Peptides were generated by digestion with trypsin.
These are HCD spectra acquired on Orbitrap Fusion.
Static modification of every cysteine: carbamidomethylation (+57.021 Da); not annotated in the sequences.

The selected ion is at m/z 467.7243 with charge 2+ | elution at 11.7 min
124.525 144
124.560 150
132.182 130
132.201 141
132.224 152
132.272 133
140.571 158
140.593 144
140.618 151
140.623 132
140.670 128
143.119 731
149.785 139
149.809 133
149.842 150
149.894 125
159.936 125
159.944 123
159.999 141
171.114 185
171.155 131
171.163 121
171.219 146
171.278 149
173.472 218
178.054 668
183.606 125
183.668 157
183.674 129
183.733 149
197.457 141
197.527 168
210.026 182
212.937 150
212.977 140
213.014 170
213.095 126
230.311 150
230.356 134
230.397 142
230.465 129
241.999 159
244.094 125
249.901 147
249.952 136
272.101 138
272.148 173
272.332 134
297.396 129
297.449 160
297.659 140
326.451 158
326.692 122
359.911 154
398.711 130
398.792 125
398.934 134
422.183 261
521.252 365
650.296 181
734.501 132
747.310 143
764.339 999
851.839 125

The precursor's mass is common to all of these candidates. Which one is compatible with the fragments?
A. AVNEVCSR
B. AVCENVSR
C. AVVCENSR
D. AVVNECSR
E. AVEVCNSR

(A)
Matched ions (b and y): 5 for A, 2 for B, 2 for C, 3 for D and 2 for E.

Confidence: 98%
Labelled peaks: [(143.12, "a2"), (171.11, "b2"), (422.18, "y3"), (521.25, "y4"), (650.30, "y5"), (747.31, "y6-17"), (764.34, "y6")]